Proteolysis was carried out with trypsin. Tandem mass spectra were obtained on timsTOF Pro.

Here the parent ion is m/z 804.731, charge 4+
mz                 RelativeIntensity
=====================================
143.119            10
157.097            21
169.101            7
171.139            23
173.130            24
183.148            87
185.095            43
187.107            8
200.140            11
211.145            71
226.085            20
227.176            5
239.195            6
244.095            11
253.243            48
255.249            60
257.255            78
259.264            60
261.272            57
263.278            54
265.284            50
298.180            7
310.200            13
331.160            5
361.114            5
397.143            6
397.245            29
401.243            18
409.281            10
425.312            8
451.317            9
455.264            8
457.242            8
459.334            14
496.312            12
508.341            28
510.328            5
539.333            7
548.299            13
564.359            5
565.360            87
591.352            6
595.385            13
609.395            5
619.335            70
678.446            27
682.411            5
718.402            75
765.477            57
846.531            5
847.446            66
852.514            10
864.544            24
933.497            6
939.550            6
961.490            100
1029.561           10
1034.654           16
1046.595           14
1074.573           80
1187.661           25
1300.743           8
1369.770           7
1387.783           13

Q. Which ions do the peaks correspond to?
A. 451.317 y1, 508.341 y2, 565.360 y3, 678.446 y4, 765.477 y5, 864.544 y6, 1034.654 y8, 548.299 b2, 619.335 b3, 718.402 b4, 847.446 b5, 961.490 b6, 1074.573 b7, 1187.661 b8, 1300.743 b9, 1387.783 b10, 846.531 y6-18, 1369.770 b10-18, 933.497 a6, 183.148 int. PL-28, 187.107 int. VS, 211.145 int. PL, 227.176 int. IL, 397.245 int. SPLV, 409.281 int. PLVV

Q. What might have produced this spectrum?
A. (tmtpro)-DQAVENILLSPLVVVSSLGLVSLGGK(tmtpro) - very high, 99%

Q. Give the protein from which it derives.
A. Serpin H1 (A0A8C2N2D8), residues 60 to 85.

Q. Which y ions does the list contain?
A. y1, y2, y3, y4, y5, y6 and y8.

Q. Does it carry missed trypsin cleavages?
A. Count: 0.